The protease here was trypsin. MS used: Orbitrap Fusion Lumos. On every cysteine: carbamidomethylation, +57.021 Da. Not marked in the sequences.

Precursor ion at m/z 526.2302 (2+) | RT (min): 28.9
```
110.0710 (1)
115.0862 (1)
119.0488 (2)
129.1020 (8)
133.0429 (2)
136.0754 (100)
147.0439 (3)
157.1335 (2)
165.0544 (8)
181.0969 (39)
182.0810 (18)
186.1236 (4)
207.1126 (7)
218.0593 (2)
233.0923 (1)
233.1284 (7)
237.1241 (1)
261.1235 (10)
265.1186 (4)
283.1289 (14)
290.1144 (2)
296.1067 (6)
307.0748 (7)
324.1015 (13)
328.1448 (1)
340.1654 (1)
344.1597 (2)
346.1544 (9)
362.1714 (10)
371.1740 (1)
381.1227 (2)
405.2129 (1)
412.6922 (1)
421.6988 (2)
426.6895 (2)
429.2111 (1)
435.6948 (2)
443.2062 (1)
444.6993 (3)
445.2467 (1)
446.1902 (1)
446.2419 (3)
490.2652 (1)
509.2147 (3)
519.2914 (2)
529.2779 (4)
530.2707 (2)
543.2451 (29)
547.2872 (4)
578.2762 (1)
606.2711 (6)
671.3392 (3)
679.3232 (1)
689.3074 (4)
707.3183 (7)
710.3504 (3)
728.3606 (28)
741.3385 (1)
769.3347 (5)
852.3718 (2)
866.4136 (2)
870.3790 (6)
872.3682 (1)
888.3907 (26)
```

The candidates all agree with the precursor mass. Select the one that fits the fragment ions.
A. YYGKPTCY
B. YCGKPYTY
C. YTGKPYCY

B (YCGKPYTY). Tally of matched b and y ions: 6 for A, 15 for B and 8 for C.

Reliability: 0.99
Labelled peaks: 133.0429 -> imm(C(cam)); 136.0754 -> imm(Y); 182.0810 -> y1; 186.1236 -> internal GK; 218.0593 -> internal CG; 233.1284 -> internal PY-CO; 261.1235 -> internal PY; 265.1186 -> y2-H2O; 283.1289 -> y2; 296.1067 -> a2; 324.1015 -> b2; 344.1597 -> internal PYT-H2O; 346.1544 -> internal CGK; 362.1714 -> internal PYT; 381.1227 -> b3; 426.6895 -> b7-H2O++; 435.6948 -> b7++; 443.2062 -> internal CGKP; 444.6993 -> y7++; 446.1902 -> y3; 446.2419 -> internal GKPY; 490.2652 -> internal KPYT; 509.2147 -> b4; 543.2451 -> y4; 578.2762 -> a5; 606.2711 -> b5; 671.3392 -> y5; 710.3504 -> y6-H2O; 728.3606 -> y6; 741.3385 -> a6; 769.3347 -> b6; 852.3718 -> b7-H2O; 870.3790 -> b7; 888.3907 -> y7